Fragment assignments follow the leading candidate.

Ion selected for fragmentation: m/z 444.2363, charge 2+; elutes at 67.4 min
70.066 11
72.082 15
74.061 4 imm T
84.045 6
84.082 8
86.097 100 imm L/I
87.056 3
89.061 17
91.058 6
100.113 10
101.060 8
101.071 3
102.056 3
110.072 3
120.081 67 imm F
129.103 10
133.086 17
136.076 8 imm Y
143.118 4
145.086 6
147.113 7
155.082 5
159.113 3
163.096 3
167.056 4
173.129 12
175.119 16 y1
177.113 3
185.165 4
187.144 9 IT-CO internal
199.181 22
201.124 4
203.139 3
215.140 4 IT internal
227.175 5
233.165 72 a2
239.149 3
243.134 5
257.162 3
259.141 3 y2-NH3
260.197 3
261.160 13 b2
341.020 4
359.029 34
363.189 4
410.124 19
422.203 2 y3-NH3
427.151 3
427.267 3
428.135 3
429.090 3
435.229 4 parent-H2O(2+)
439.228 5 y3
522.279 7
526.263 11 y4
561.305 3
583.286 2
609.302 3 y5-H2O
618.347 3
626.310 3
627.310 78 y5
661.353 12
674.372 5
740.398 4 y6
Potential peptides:
- FITSYTR (confidence 0.99)
Modifications: none
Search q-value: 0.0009
Source protein: U3 small nucleolar RNA-associated protein 10 (UTP10, P42945)
Protein's organism: Saccharomyces cerevisiae
Precursor neutral mass: 886.458 Da
Residues the ladder does not order: Y5-T6

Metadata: organism=Saccharomyces cerevisiae. Sample details: treatment: anti-FLAG pull-down (bait Xrn1-FLAG); extract: SDS-PAGE in-gel tryptic digest. Digestion protease: trypsin. The measurements used Q Exactive as the mass spectrometer and HCD for fragmentation.